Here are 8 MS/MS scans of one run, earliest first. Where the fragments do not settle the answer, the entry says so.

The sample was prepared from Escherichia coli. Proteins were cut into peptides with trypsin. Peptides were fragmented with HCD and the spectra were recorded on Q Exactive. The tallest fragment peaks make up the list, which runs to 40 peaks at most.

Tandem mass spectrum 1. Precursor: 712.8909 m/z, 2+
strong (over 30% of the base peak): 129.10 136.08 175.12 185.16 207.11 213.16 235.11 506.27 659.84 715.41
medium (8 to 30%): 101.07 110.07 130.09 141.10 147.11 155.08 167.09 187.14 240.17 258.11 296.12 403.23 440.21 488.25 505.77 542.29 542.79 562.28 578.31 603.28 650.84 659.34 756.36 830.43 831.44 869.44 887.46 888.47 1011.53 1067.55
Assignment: VLETILH[Carbamidomethyl]SEQAK, 0.75
Explained peaks: 147.11: y1, 562.28: y5, 756.36: y6, 869.44: y7, 542.29: y9²⁺, 213.16: b2, 129.10: y1-H2O, 130.09: y1-NH3, 185.16: a2, 101.07: Q immonium, 110.07: H immonium, 542.79: y9²⁺ M+1

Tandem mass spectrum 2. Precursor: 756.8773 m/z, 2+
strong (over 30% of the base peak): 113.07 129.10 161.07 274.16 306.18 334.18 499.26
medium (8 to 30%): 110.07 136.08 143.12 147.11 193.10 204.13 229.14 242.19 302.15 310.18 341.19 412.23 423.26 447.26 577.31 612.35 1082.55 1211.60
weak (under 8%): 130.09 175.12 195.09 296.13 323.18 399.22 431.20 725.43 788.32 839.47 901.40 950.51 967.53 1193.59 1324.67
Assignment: [Carbamidomethyl]-MLEDQNLISAHGK, 0.70
Explained peaks: 147.11: y1, 204.13: y2, 341.19: y3, 412.23: y4, 499.26: y5, 612.35: y6, 725.43: y7, 839.47: y8, 967.53: y9, 1082.55: y10, 1211.60: y11, 302.15: b2, 431.20: b3, 788.32: b6, 901.40: b7, 129.10: y1-H2O, 130.09: y1-NH3, 323.18: y3-H2O, 950.51: y9-NH3, 1193.59: y11-H2O, 161.07: a1, 274.16: a2, 195.09: int. HG, 296.13: int. SAH, 110.07: H immonium

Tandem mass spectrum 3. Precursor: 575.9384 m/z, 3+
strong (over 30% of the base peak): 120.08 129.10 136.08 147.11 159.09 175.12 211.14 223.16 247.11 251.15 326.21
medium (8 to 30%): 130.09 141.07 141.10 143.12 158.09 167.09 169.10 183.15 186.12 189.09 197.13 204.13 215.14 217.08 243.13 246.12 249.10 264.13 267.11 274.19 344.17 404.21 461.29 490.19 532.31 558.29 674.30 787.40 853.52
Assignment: QYSELEEEWKAE[Carbamidomethyl]K, 0.35
Explained peaks: 147.11: y1, 167.09: y2²⁺, 404.21: y3, 532.31: y4, 129.10: y1-H2O, 130.09: y1-NH3, 490.19: b4-H2O, 264.13: a2, 136.08: Y immonium, 159.09: W immonium

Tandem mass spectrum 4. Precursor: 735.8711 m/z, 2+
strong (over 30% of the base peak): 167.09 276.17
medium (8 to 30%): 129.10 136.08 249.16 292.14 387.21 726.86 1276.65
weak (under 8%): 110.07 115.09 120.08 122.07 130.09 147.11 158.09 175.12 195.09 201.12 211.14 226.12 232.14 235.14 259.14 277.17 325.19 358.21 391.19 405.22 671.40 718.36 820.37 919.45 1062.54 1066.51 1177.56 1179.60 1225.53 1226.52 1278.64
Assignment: [Carbamidomethyl]-HPLFVTNVDDTR, 0.55; H[Carbamidomethyl]PLFVTNVDDTR, 0.30
Organism: Escherichia coli
Explained peaks, taking the likeliest candidate: 175.12: y1, 276.17: y2, 391.19: y3, 820.37: y7, 919.45: y8, 1066.51: y9, 1179.60: y10, 1276.65: y11, 195.09: b1, 292.14: b2, 405.22: b3, 158.09: y1-NH3, 259.14: y2-NH3, 387.21: b3-H2O, 1062.54: b9-H2O, 1177.56: b10-H2O, 167.09: a1, 726.86: prec-H2O²⁺, 201.12: int. VT, 211.14: int. PL, 358.21: int. PLF, 110.07: H immonium, 120.08: F immonium

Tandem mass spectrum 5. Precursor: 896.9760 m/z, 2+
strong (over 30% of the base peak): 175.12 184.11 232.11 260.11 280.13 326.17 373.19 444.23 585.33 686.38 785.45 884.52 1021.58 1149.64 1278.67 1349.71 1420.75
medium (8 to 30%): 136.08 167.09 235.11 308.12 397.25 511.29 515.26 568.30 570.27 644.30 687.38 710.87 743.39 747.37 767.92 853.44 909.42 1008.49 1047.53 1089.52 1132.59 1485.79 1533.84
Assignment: [Carbamidomethyl]-AMLAAEQHVVTPALER, 0.70
Explained peaks: 175.12: y1, 585.33: y5, 686.38: y6, 785.45: y7, 884.52: y8, 1021.58: y9, 511.29: y9²⁺, 1149.64: y10, 1278.67: y11, 1349.71: y12, 1420.75: y13, 1533.84: y14, 260.11: b2, 373.19: b3, 444.23: b4, 515.26: b5, 644.30: b6, 909.42: b8, 1008.49: b9, 568.30: y5-NH3, 232.11: a2

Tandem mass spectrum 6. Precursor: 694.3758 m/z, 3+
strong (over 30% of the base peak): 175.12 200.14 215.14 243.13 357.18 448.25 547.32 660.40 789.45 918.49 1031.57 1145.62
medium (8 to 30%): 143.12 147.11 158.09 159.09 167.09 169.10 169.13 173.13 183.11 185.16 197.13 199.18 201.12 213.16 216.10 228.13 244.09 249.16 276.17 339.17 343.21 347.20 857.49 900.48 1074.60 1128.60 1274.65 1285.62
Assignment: SQAALTQLH[Carbamidomethyl]EASVTLIWR, 0.25
Explained peaks: 175.12: y1, 1074.60: y9, 216.10: b2, 158.09: y1-NH3, 857.49: y7-NH3, 159.09: W immonium

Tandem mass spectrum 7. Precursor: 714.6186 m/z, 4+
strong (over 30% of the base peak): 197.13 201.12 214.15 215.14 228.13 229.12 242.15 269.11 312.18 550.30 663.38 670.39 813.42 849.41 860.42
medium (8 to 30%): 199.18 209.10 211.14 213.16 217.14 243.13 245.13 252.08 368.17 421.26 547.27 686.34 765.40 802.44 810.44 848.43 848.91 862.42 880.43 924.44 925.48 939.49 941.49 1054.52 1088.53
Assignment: MHVTLVEINVH[Carbamidomethyl]EDKVDEFIEVFR, 0.25; MHVTLVEINVHEDK[Carbamidomethyl]VDEFIEVFR, 0.05
Explained peaks, taking the likeliest candidate: 421.26: y3, 550.30: y4, 663.38: y5, 810.44: y6, 939.49: y7, 1054.52: y8, 860.42: y13²⁺, 269.11: b2, 368.17: b3

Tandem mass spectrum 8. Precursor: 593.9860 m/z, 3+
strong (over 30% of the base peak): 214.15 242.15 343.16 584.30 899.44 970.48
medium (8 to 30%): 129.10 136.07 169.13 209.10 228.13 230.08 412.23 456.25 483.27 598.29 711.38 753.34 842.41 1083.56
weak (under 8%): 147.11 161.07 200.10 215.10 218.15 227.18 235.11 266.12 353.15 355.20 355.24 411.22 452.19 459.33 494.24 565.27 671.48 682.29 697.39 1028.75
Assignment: [Carbamidomethyl]-AIINDILAGMLDAGHAK, 0.75
Explained peaks: 147.11: y1, 218.15: y2, 355.20: y3, 412.23: y4, 483.27: y5, 598.29: y6, 711.38: y7, 842.41: y8, 899.44: y9, 970.48: y10, 1083.56: y11, 242.15: b2, 584.30: b5, 697.39: b6, 129.10: y1-H2O, 214.15: a2, 209.10: int. HA, 227.18: int. II, 228.13: int. IN, 230.08: int. ND, 266.12: int. AGH, 343.16: int. IND, 456.25: int. IIND